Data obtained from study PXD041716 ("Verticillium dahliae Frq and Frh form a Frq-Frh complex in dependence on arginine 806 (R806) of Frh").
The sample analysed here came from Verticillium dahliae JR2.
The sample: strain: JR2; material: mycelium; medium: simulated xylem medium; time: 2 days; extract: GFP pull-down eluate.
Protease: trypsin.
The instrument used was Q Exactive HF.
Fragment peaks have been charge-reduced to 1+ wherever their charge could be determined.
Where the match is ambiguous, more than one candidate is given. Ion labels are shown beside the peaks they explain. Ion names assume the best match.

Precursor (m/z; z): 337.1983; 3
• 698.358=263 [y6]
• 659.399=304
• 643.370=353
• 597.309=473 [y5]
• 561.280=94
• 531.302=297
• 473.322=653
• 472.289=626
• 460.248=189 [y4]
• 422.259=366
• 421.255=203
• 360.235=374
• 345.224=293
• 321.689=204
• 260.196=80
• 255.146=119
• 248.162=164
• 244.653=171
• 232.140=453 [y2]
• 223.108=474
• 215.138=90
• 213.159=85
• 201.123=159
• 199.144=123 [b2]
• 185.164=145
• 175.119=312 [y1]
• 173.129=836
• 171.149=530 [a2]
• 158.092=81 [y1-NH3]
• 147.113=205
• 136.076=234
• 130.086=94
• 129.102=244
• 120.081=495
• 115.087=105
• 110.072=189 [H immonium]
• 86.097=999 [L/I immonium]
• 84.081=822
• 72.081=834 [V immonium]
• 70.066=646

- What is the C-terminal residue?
  R (arginine).

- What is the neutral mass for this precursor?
  (m/z − 1.00728) × 3 = 1008.573 Da.

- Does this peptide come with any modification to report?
  No reportable modification.

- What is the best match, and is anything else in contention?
  * VVLTHLDGR, firm, 99%

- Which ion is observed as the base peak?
  m/z 86.097 is due to L/I immonium, that is, the immonium ion of leucine or isoleucine.

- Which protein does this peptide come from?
  Uncharacterized protein (BJF96_g1866, A0A2J8CY43), residues 297 to 305.

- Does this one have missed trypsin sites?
  None were missed.